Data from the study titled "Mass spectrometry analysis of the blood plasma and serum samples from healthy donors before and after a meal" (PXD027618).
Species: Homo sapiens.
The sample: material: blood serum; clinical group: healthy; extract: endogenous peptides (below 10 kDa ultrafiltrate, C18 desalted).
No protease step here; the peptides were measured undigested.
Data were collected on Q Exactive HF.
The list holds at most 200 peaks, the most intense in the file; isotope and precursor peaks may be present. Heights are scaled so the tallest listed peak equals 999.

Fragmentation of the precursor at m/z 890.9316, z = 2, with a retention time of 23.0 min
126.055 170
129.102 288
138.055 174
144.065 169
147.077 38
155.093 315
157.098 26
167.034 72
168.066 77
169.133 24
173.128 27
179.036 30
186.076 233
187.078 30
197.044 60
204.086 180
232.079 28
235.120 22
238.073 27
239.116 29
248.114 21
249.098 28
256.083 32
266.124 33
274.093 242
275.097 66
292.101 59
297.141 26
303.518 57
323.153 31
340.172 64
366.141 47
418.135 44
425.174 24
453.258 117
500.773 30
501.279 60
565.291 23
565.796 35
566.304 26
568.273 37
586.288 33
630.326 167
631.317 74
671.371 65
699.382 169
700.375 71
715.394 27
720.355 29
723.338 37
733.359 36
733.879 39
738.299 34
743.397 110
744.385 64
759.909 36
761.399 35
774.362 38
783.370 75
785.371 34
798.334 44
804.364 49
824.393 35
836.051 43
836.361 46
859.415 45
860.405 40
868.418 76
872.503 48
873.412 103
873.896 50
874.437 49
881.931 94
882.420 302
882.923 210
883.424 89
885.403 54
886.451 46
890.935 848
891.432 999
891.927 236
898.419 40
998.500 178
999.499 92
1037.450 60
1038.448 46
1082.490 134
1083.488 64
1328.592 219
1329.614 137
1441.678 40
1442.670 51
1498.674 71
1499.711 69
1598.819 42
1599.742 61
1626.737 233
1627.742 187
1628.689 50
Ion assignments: 155.093 is y1, 173.128 is a2, 266.124 is y2-NH3, 340.172 is y3, 453.258 is y4, 568.273 is y5, 586.288 is b5, 699.382 is b6, 733.359 is y13^2, 783.370 is y7, 881.931 is prec-H2O^2, 882.420 is prec-NH3^2, 882.923 is prec-NH3^2+i, 883.424 is prec-NH3^2+2i, 890.935 is prec^2, 891.432 is prec^2+i, 891.927 is prec^2+2i, 898.419 is y8, 998.500 is b9, 999.499 is b9+i, 1082.490 is y10, 1083.488 is y10+i, 1328.592 is b12, 1441.678 is b13, 1442.670 is b13+i, 1626.737 is b15, 1627.742 is b15+i
Top candidate: SLDRNLPSDSQDLGQH-(amid), probability 99%
Modifications: amidation on the C-terminus
Chemical formula: C72H117N25O28
Organism: Homo sapiens
Order not shown by the fragments: S1-D3, R4-N5, P7-S8, S10-Q11, G14-Q15